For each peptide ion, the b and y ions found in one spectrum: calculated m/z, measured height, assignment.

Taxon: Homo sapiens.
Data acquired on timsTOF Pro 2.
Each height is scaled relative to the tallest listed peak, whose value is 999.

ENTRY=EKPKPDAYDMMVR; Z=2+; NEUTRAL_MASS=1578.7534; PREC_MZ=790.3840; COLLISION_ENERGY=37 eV
[405.228,508][y3+] [536.268,999][y4+] [1000.423,368][y8+] [1097.475,508][y9+] [1322.623,964][y11+]
END

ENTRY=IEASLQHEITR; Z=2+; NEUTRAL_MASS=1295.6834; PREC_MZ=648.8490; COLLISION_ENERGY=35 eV
[243.134,210][b2+] [314.171,79][b3+] [389.251,192][y3+] [401.203,293][b4+] [514.287,184][b5+]
[518.293,559][y4+] [642.346,154][b6+] [655.352,999][y5+] [779.405,45][b7+] [783.411,770][y6+]
[896.495,218][y7+] [908.447,113][b8+] [983.527,289][y8+] [1021.531,237][b9+] [1054.564,616][y9+]
[1122.579,86][b10+] [1183.607,199][y10+]
END

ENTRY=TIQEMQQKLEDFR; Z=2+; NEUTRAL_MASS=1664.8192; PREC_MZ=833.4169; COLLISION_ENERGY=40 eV
[322.187,999][y2+] [343.198,687][b3+] [437.214,85][y3+] [472.240,404][b4+] [566.257,460][y4+]
[603.281,255][b5+] [679.341,425][y5+] [731.339,184][b6+] [807.436,305][y6+] [859.398,708][b7+]
[935.495,269][y7+] [987.493,78][b8+] [1063.553,354][y8+] [1100.577,191][b9+] [1194.594,184][y9+]
[1229.620,78][b10+] [1323.636,326][y10+] [1344.646,149][b11+] [1451.695,177][y11+] [1491.715,248][b12+]
END

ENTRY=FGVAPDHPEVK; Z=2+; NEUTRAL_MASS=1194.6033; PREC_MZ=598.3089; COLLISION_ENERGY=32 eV
[205.097,726][b2+] [246.181,341][y2+] [304.166,546][b3+] [375.203,391][b4+] [375.224,136][y3+]
[472.277,999][y4+] [609.336,559][y5+] [724.341,130][b7+] [724.362,186][y6+] [821.394,744][b8+]
[821.415,589][y7+] [892.452,534][y8+] [950.437,316][b9+] [991.521,68][y9+] [1048.542,74][y10+]
[1049.505,62][b10+]
END

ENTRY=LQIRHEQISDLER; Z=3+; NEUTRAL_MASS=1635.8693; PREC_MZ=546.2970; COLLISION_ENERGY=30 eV
[417.246,760][y3+] [453.251,649][b7++] [495.249,316][y8++] [511.335,521][b4+] [532.273,879][y4+]
[610.823,444][b10++] [619.305,837][y5+] [641.829,205][y10++] [648.394,213][b5+] [698.371,999][y11++]
[732.389,367][y6+] [762.400,427][y12++] [777.437,222][b6+] [860.447,444][y7+] [905.495,589][b7+]
[989.490,120][y8+]
END

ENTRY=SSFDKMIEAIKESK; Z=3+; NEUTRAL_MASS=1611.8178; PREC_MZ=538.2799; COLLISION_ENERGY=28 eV
[302.687,558][y5++] [363.187,813][y3+] [437.167,558][b4+] [491.282,244][y4+] [588.836,430][y10++]
[604.366,256][y5+] [646.350,929][y11++] [696.302,116][b6+] [719.884,999][y12++] [763.400,534][y13++]
[804.446,534][y7+] [809.386,430][b7+]
END

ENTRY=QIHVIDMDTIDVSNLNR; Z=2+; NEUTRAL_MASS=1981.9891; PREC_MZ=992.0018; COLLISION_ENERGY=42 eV
[289.162,223][y2+] [379.209,276][b3+] [478.277,999][b4+] [516.289,723][y4+] [591.361,542][b5+]
[603.321,414][y5+] [702.389,244][y6+] [706.388,106][b6+] [930.500,117][y8+] [952.456,244][b8+]
[1031.548,117][y9+] [1053.503,372][b9+] [1146.575,117][y10+] [1277.615,128][y11+] [1281.614,500][b11+]
[1392.642,106][y12+] [1505.726,117][y13+] [1604.795,287][y14+]
END

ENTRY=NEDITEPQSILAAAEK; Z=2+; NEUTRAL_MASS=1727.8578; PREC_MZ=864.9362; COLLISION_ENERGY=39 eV
[244.093,760][b2+] [347.193,598][y3+] [359.120,999][b3+] [418.230,197][y4+] [472.204,689][b4+]
[489.267,429][y5+] [573.251,169][b5+] [602.351,324][y6+] [702.294,267][b6+] [715.435,204][y7+]
[799.347,70][b7+] [802.467,310][y8+] [930.525,190][y9+] [1027.578,725][y10+] [1127.521,338][b10+]
[1156.621,310][y11+] [1240.606,176][b11+] [1257.668,380][y12+] [1370.753,450][y13+] [1485.780,155][y14+]
END

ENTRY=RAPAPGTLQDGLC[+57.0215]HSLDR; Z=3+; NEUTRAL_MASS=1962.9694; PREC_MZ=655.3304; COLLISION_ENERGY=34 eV
[290.146,352][y2+] [326.182,302][b7++] [382.724,999][b8++] [394.179,611][y6++] [396.235,589][b4+]
[403.230,158][y3+] [450.721,165][y7++] [479.232,518][y8++] [490.262,338][y4+] [493.288,144][b5+]
[504.267,194][b10++] [536.746,194][y9++] [550.310,295][b6+] [589.320,639][b12++] [600.775,208][y10++]
[627.321,589][y5+] [651.357,625][b7+] [657.317,546][y11++] [669.335,431][b13++] [707.841,194][y12++]
[764.441,216][b8+] [784.878,453][y14++] [787.352,410][y6+] [892.500,273][b9+] [895.436,546][b17++]
[900.436,302][y7+] [957.457,79][y8+] [1007.527,374][b10+] [1064.548,194][b11+] [1072.484,367][y9+]
[1200.543,79][y10+] [1337.663,72][b13+]
END

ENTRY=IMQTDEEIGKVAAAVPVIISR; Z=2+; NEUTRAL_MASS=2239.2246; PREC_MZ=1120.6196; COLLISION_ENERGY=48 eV
[375.235,999][y3+] [488.319,896][y4+] [589.265,207][b5+] [684.440,861][y6+] [1095.688,190][y11+]
END

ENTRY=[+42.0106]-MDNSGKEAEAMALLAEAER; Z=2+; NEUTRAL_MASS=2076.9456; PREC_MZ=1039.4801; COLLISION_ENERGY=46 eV
[375.199,435][y3+] [403.128,999][b3+] [490.160,612][b4+] [504.241,999][y4+] [547.182,193][b5+]
[575.278,467][y5+] [688.362,177][y6+] [801.446,677][y7+] [804.319,419][b7+] [872.484,500][y8+]
[1003.524,193][y9+] [1074.561,516][y10+] [1203.604,370][y11+] [1274.641,854][y12+] [1390.598,370][b13+]
[1403.683,596][y13+]
END

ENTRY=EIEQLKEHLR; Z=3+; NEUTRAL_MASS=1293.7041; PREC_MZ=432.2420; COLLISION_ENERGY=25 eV
[425.262,999][y3+] [462.275,845][y7++] [526.796,500][y8++] [554.305,288][y4+] [682.399,845][y5+]
[795.484,423][y6+]
END